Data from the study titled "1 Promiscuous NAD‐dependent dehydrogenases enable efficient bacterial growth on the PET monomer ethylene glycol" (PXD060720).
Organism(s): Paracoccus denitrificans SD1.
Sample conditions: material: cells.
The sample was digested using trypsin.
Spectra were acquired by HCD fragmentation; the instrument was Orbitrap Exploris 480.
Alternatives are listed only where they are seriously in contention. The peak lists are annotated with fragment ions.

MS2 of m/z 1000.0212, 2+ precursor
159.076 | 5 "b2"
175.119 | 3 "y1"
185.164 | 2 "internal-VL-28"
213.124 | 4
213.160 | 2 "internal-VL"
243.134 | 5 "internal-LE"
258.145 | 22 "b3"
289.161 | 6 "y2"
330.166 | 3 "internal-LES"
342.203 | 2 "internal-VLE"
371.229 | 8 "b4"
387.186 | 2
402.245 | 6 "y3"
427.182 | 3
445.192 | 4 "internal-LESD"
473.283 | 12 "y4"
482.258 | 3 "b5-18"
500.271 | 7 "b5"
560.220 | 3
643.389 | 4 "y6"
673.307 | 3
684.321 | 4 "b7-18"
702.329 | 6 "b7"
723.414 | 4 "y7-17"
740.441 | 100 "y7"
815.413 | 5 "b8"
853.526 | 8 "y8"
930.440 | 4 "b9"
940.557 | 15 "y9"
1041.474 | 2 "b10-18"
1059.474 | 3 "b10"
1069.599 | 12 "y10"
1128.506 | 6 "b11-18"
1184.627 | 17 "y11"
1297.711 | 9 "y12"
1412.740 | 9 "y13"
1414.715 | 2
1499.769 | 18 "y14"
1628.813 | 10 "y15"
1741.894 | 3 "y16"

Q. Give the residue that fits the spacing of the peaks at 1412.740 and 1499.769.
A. Observed 87.029, residue mass 87.032, matched to serine (S).

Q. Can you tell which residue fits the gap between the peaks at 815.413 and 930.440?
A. Here the gap is 115.027, a match for aspartate (D) with its residue mass of 115.027.

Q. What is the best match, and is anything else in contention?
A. SAVLESDLDESIPGLAINR
Est. probability: 99%

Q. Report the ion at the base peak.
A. The peak at m/z 740.441 is assigned to y7, which represents the last 7 residues (PGLAINR), charge 1+.

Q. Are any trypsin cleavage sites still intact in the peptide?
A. None present.